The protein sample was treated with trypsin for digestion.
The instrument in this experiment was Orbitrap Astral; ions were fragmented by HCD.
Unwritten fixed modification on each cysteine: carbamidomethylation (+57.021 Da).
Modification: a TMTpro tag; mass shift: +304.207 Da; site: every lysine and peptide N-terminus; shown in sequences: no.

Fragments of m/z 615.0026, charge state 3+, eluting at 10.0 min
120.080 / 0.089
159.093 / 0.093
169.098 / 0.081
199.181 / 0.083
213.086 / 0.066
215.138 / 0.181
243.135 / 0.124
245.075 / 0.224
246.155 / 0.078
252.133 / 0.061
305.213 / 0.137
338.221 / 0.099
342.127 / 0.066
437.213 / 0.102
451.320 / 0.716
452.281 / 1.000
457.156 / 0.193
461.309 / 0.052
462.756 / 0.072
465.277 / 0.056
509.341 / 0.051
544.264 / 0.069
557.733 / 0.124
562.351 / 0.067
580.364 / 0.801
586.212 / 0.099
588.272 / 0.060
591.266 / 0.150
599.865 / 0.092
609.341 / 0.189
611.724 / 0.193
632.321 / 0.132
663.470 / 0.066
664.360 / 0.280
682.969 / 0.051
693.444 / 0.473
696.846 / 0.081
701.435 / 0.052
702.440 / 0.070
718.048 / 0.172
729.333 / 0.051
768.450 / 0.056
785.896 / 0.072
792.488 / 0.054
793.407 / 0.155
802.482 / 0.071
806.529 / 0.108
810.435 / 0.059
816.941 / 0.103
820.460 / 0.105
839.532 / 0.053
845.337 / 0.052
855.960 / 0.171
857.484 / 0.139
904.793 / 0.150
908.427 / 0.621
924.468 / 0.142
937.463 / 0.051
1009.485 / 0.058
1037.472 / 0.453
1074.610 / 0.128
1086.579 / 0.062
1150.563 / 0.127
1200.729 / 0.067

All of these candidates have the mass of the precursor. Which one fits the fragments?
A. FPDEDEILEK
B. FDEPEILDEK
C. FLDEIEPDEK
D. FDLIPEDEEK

A, FPDEDEILEK.

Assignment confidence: high
Ions assigned: 451.320 -> y(1); 580.364 -> y(2); 693.444 -> y(3); 806.529 -> y(4); 452.281 -> b(1); 664.360 -> b(3); 793.407 -> b(4); 908.427 -> b(5); 1037.472 -> b(6); 1150.563 -> b(7); 562.351 -> y(2)-H2O; 338.221 -> y(3)-H2O++; 213.086 -> internal-PD; 215.138 -> internal-EI-CO; 243.135 -> internal-EI; 245.075 -> internal-DE; 342.127 -> internal-PDE; 457.156 -> internal-PDED; 120.080 -> imm F; 305.213 -> whole tag